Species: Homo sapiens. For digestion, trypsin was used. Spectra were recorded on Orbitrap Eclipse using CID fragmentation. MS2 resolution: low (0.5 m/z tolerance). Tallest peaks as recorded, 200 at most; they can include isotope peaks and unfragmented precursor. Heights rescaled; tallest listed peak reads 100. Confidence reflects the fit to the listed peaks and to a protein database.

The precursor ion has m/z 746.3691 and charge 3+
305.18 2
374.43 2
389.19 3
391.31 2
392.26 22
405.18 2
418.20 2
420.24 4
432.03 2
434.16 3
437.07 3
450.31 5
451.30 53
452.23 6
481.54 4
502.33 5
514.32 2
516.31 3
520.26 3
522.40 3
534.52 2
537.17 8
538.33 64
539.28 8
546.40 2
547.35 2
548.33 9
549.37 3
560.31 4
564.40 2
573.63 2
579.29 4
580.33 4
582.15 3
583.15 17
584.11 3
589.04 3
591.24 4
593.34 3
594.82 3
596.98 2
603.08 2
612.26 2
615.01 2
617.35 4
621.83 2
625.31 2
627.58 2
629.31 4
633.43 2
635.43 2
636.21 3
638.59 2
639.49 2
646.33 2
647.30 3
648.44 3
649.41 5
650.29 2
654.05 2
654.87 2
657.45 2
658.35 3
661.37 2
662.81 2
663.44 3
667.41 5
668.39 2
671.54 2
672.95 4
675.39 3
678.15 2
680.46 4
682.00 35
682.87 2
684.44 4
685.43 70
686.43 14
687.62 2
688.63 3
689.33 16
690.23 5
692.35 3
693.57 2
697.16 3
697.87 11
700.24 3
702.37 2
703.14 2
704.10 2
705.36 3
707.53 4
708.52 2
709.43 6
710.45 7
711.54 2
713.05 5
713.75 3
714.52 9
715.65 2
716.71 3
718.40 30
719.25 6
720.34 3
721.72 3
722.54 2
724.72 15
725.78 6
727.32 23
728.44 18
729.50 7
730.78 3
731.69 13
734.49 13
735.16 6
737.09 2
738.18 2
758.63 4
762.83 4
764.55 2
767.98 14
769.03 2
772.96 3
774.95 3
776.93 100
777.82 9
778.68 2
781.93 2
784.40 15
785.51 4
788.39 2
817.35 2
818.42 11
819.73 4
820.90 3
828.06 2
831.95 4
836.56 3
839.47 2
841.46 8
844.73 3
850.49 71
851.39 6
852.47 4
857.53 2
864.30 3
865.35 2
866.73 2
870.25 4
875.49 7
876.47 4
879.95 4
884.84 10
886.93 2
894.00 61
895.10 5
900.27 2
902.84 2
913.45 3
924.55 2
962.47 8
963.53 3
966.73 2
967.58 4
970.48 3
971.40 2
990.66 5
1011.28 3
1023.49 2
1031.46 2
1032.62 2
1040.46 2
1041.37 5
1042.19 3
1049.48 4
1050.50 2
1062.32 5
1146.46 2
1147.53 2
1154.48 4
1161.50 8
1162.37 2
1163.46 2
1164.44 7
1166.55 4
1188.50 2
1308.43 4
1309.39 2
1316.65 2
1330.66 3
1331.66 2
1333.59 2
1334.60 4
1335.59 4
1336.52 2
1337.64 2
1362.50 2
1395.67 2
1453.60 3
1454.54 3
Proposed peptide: [+304.2071]-SPAEEGSSDC[+57.0215]EVFSK[+304.2071] (0.99)
Mods: a TMTpro tag on the N-terminus, carbamidomethylation on C10 and a TMTpro tag on K15
Elemental formula: C82[13C]14H151N19[15N]4O35S
Calculated monoisotopic mass: 2236.0815 Da
Precursor error: +1.8 ppm
Matched intensity: 56%
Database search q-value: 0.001
Organism: Homo sapiens
Stretches of unproven order: P2-A3
Assignments:
- y1 +K[+304.2071], 451.30
- y2 +S, 538.33
- y3 +F, 685.43
- y4 +V, 784.40
- y5 +E, 913.45
- y6++ +C[+57.0215], 537.17
- y9++ +SSD, 682.00
- b1 +[+304.2071]-S, 392.26
- b3 +PA, 560.31
- b4 +E, 689.33
- b5 +E, 818.42
- b6 +G, 875.49
- b7 +S, 962.47
- b8 +S, 1049.48
- b9 +D, 1164.44
- b9++, 583.15
- b11 +C[+57.0215]E, 1453.60
- b11++, 727.32
- b12++ +V, 776.93
- b13++ +F, 850.49
- b14++ +S, 894.00
- y3-H2O, 667.41
- b11-H2O++, 718.40
- b12-H2O++, 767.98
- b14-H2O++, 884.84
- y1 13C, 452.23
- y2 13C, 539.28
- y3-H2O 13C, 668.39
- y3 13C, 686.43
- b4 13C, 690.23
- y4 13C, 785.51
- b6 13C, 876.47
- b7 13C, 963.53
- b8 13C, 1050.50
- b11 13C, 1454.54